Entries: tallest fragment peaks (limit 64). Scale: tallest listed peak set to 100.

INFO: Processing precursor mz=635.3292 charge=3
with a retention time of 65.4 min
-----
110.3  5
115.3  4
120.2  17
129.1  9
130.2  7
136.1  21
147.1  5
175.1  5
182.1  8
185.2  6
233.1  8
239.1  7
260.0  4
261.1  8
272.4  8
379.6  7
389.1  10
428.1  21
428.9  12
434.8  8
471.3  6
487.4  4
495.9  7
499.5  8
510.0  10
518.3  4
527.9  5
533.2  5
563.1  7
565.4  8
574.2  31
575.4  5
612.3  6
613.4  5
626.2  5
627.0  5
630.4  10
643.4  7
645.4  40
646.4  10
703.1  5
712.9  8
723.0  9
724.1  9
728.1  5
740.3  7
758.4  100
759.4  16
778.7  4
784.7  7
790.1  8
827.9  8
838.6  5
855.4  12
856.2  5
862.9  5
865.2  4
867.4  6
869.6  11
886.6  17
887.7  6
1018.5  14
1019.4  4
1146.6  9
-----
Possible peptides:
- RPNSMGDPYQIASQVLK (0.98)
Formula: C82H134N24O26S
Theoretical neutral mass: 1902.9622 Da
Share of listed intensity explained: 48%
Bonds covered: 6 of 16
Observed mass: 1902.966 Da
Peak labels:
y1	147.1
y4	487.4
y6	645.4
y8	886.6
b6	643.4
b8	855.4
b8²⁺	428.1
b9	1018.5
b9²⁺	510.0
b11²⁺	630.4
y8-NH3	869.6
a1 or y1-H2O	129.1
y7 or b7	758.4
y10 or b10	1146.6
imm(Y)	136.1
y6 isotope	646.4
b8 isotope	856.2
y8 isotope	887.7
b9 isotope	1019.4

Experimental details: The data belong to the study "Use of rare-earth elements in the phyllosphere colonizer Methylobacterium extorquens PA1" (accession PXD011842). Origin (species): Methylorubrum extorquens PA1. Sample details: strain: PA1; material: bacterial cells. The digestion used trypsin. Instrument used: Orbitrap Fusion. Fragmentation used: HCD. Fragment tolerance: 0.5 m/z.